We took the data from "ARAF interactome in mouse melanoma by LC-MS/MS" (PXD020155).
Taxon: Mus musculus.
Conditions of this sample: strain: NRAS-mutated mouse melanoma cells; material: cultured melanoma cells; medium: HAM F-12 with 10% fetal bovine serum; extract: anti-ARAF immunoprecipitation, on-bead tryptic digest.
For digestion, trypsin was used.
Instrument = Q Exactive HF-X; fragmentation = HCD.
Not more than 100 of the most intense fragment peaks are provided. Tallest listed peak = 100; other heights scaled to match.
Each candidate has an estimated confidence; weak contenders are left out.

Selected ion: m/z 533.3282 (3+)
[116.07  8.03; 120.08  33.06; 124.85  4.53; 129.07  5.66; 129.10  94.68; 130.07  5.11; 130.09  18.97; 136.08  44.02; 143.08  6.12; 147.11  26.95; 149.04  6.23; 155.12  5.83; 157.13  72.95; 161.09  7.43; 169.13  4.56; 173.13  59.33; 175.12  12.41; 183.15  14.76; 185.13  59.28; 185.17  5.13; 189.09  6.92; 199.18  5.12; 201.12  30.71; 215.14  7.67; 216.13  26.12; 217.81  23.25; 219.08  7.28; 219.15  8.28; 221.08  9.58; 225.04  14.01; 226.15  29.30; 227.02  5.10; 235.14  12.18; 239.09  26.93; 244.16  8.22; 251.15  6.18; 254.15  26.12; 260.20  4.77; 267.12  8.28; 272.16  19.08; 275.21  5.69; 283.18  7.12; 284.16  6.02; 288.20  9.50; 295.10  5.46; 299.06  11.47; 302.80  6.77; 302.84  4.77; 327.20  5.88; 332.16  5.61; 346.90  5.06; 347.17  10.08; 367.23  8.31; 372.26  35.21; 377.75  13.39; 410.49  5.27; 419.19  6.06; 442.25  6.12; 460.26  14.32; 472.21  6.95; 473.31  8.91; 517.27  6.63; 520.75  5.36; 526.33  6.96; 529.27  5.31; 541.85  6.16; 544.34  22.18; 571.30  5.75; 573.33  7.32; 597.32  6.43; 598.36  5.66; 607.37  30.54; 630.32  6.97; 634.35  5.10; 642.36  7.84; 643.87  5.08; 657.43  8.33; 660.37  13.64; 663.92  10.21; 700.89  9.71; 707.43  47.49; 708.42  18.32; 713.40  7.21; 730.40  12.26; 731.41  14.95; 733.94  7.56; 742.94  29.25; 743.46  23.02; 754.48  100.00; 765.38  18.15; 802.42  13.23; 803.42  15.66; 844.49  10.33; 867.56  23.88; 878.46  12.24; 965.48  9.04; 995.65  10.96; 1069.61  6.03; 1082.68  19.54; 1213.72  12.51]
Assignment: LASIMSKLPLATPKK - 99%
Modified residues: none
Elemental formula: C73H132N18O19S
Monoisotopic mass: 1596.9637 Da
Error: -0.6 ppm
Intensity explained: 62%
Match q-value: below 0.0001
From protein: Ubinuclein-2 (Ubn2, Q80WC1)
Residues: 775-789
Protein's organism: Mus musculus
Measured neutral mass: 1596.963 Da
Order not fixed by the main ion series: none
Assignments: 129.10 is y1-H2O+; 130.09 is y1-NH3+; 147.11 is y1+; 157.13 is a2+; 173.13 is internal SI-CO; 185.13 is b2+; 201.12 is internal SI; 216.13 is internal SK; 219.08 is internal MS; 226.15 is internal PK; 244.16 is a3+; 254.15 is b3-H2O+; 272.16 is b3+; 275.21 is y2+; 327.20 is internal TPK; 332.16 is internal SIM; 347.17 is internal MSK; 367.23 is b4-H2O+; 372.26 is y3+; 377.75 is y7++; 419.19 is internal SIMS; 460.26 is internal IMSK; 473.31 is y4+; 526.33 is y5-H2O+; 541.85 is y10++; 544.34 is y5+; 598.36 is y11-H2O++; 607.37 is y11++; 657.43 is y6+; 663.92 is y12++; 707.43 is y13++; 713.40 is b7-H2O+; 731.41 is b7+; 733.94 is y14-H2O++; 742.94 is y14++; 754.48 is y7+; 844.49 is b8+; 867.56 is y8+; 995.65 is y9+; 1082.68 is y10+; 1213.72 is y11+